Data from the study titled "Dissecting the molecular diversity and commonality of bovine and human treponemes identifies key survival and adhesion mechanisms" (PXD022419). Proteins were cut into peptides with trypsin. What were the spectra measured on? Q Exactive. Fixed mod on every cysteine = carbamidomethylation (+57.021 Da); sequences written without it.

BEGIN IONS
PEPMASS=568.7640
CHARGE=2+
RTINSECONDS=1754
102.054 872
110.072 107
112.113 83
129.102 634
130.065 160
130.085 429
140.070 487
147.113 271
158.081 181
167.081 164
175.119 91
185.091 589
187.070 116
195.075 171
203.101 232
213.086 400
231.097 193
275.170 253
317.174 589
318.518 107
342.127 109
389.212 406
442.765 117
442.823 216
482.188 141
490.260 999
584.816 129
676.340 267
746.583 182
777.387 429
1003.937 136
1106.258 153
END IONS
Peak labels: 147.11: y(1)+ +K, 275.17: y(3)+ +GA, 389.21: y(4)+ +N, 490.26: y(5)+ +T, 676.34: y(6)+ +W, 777.39: y(7)+ +T, 231.10: b(2)+ +ET, 129.10: y(1)-H2O+, 130.09: y(1)-NH3+, 213.09: b(2)-H2O+, 342.13: b(3)-H2O+, 102.05: a(1)+, 203.10: a(2)+
Possible sequences: {"ETETWTNGAK": "99%"}
Error: -1.0 ppm; Intensity explained: 58%; Cleavages seen: 7 of 9; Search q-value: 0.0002; Protein: DUF5640 domain-containing protein (HMPREF9195_00540, A0AA87TFS2); Neutral mass: 1135.513 Da